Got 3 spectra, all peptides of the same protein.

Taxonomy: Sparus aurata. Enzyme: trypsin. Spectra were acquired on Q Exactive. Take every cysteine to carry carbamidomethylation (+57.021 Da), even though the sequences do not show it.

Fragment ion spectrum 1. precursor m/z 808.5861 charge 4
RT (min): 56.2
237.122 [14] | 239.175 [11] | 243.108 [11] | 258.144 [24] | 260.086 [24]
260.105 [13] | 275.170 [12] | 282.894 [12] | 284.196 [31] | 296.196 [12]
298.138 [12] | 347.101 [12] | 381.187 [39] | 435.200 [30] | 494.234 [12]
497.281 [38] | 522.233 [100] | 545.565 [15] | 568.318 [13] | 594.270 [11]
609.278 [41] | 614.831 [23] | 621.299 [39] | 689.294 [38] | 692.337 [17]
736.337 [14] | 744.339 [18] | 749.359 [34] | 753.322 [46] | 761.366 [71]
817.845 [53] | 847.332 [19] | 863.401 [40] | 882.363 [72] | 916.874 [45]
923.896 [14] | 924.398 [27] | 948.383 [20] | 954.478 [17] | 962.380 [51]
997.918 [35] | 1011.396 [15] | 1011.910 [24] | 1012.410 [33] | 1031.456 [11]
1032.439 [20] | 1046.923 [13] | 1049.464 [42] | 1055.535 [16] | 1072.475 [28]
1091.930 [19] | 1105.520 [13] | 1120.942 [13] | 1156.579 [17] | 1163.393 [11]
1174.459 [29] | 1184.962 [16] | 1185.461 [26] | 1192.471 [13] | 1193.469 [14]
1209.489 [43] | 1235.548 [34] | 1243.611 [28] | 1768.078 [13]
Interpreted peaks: 275.170 is y(2) +QK, 435.200 is y(3) +C, 522.233 is y(4) +S, 621.299 is y(5) +V, 692.337 is y(6) +A, 749.359 is y(7) +G, 863.401 is y(8) +N, 1049.464 is y(10) +GE, 1209.489 is y(11) +C, 761.366 is b(6), 381.187 is b(6)(2+), 494.234 is b(8)(2+) +PE, 609.278 is b(10)(2+) +TE, 689.294 is b(11)(2+) +C, 753.322 is b(12)(2+) +Q, 817.845 is b(13)(2+) +E, 545.565 is b(13)(3+), 882.363 is b(14)(2+) +E, 962.380 is b(15)(2+) +C, 1011.910 is b(16)(2+) +V, 1091.930 is b(17)(2+) +C, 1184.962 is b(19)(2+) +GE, 847.332 is b(21)(3+) +NG, 258.144 is y(2)-17, 1031.456 is y(10)-18, 1032.439 is y(10)-17, 1192.471 is y(11)-17, 744.339 is b(6)-17, 243.108 is int NGA, 260.105 is int CV, 347.101 is int CGE, 1012.410 is b(16)(2+) M+1, 1185.461 is b(19)(2+) M+1, 1193.469 is y(11)-17 M+1
Proposed sequence: RGERFDPETECQEECVCGENGAVSCQK
Certainty: 99%

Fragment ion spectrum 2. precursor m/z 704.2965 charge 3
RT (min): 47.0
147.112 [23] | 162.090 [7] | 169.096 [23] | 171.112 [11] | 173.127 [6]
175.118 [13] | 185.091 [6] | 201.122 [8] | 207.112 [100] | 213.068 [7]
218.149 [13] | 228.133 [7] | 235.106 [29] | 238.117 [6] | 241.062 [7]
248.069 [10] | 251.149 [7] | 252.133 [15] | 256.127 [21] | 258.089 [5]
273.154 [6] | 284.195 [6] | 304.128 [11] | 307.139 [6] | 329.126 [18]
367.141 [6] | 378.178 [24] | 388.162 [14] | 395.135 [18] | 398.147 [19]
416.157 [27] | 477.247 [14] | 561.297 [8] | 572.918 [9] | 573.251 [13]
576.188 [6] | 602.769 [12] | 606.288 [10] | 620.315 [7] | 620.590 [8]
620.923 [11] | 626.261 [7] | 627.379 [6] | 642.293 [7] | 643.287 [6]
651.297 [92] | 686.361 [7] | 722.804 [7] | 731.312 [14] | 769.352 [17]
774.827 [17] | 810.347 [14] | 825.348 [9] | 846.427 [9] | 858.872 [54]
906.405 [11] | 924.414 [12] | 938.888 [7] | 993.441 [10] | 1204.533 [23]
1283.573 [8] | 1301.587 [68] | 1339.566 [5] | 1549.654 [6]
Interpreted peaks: 147.112 is y(1) +K, 218.149 is y(2) +A, 378.178 is y(3) +C, 477.247 is y(4) +V, 606.288 is y(5) +E, 769.352 is y(6) +Y, 906.405 is y(7) +H, 993.441 is y(8) +S, 1204.533 is y(10) +PN, 602.769 is y(10)(2+), 1301.587 is y(11) +P, 651.297 is y(11)(2+), 731.312 is y(12)(2+) +C, 774.827 is y(13)(2+) +S, 810.347 is y(14)(2+) +A, 858.872 is y(15)(2+) +P, 572.918 is y(15)(3+), 938.888 is y(16)(2+) +C, 626.261 is y(16)(3+), 235.106 is b(2) +SF, 395.135 is b(3) +C, 201.122 is y(2)-17, 1283.573 is y(11)-18, 642.293 is y(11)-18(2+), 722.804 is y(12)-17(2+), 207.112 is a(2), 367.141 is a(3), 169.096 is int PA, 238.117 is int PAS-18, 248.069 is int SC, 256.127 is int PAS, 258.089 is int CP, 329.126 is int CPA, 388.162 is int SHY, 416.157 is int CPAS, 573.251 is y(15)(3+) M+1
Proposed sequence: SFCPASCPPNSHYEVCAK
Certainty: 99%

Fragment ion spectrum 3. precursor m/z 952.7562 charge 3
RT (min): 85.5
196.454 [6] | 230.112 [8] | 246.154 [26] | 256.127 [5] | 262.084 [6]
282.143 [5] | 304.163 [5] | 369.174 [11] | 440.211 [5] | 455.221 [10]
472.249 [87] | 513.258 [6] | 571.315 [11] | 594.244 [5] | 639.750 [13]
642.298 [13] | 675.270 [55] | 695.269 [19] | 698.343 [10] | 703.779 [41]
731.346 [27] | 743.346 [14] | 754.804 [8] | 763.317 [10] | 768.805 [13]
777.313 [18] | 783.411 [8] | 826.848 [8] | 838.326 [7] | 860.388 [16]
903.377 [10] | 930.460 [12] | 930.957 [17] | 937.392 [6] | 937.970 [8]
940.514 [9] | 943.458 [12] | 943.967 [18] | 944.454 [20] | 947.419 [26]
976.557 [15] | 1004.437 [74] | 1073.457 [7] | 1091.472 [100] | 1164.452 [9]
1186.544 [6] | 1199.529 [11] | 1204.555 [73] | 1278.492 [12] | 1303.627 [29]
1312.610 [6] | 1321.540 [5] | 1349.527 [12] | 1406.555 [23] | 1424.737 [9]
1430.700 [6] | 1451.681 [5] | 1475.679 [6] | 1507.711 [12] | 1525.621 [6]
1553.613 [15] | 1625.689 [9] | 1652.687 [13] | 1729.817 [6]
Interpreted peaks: 246.154 is y(2) +AR, 472.249 is y(4) +PE, 571.315 is y(5) +V, 731.346 is y(6) +C, 860.388 is y(7) +E, 947.419 is y(8) +S, 1091.472 is y(10) +SG, 1204.555 is y(11) +L, 1303.627 is y(12) +V, 1507.711 is y(14) +GF, 513.258 is b(4), 642.298 is b(5) +E, 743.346 is b(6) +T, 903.377 is b(7) +C, 1164.452 is b(9) +TC, 1278.492 is b(10) +N, 639.750 is b(10)(2+), 1349.527 is b(11) +A, 675.270 is b(11)(2+), 1406.555 is b(12) +G, 703.779 is b(12)(2+), 1553.613 is b(13) +F, 777.313 is b(13)(2+), 1652.687 is b(14) +V, 826.848 is b(14)(2+), 455.221 is y(4)-17, 1073.457 is y(10)-18, 1186.544 is y(11)-18, 695.269 is b(12)-17(2+), 768.805 is b(13)-17(2+), 1321.540 is a(11), 1525.621 is a(13), 262.084 is int TC, 304.163 is int GFV
Proposed sequence: RPCVETCTCNAGFVLSGSECVPEAR
Certainty: 99%

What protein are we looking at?
Fc gamma binding protein (FCGBP, A0A671TVG4).